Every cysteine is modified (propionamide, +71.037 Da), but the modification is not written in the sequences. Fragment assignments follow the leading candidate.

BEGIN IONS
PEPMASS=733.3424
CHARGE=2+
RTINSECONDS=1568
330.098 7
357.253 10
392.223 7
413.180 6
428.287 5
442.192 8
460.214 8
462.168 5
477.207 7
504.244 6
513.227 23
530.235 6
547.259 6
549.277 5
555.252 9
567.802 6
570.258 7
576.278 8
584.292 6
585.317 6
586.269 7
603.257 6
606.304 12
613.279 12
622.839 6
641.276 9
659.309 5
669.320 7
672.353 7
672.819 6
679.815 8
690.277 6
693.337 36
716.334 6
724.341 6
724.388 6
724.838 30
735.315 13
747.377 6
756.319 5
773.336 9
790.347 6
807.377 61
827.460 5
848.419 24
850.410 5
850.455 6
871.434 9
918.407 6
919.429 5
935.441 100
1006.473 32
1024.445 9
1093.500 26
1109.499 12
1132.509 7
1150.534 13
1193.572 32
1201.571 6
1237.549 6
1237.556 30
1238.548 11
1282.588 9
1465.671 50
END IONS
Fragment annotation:
- y4, 549.277
- y5, 606.304
- y6, 693.337
- y7, 807.377
- y8, 935.441
- y9, 1006.473
- y10, 1093.500
- y10^2+, 547.259
- y11, 1150.534
- y12, 1237.556
- b7, 659.309
- b8, 773.336
- y7-NH3, 790.347
- y8-NH3, 918.407
- y11-H2O, 1132.509
- b5-H2O, 442.192
- b6-H2O, 513.227
- b7-H2O, 641.276
- b8-NH3, 756.319
- prec-H2O^2+, 724.341
- prec-NH3^2+, 724.838
- prec, 1465.671
Best match: DLSGSAQNSGCLSR
Est. probability: 99%
Calculated monoisotopic mass: 1464.6627 Da
Backbone bonds with an ion: 9 of 13
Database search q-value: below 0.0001
Source protein: Potassium voltage-gated channel subfamily KQT member 5 (KCNQ5, Q9NR82)
Organism: Homo sapiens
Precursor neutral mass: 1464.670 Da
Stretches of unproven order: D1-L2, C11-R14

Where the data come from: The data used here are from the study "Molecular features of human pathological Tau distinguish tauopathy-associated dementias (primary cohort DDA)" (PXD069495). The sample is from Homo sapiens. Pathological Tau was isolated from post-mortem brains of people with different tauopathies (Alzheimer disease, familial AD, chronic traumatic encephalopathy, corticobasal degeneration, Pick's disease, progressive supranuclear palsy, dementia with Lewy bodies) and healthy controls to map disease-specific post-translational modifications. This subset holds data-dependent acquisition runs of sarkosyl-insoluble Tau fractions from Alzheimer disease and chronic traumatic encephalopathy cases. Digestion of the proteins employed trypsin. Spectrometer: timsTOF Pro.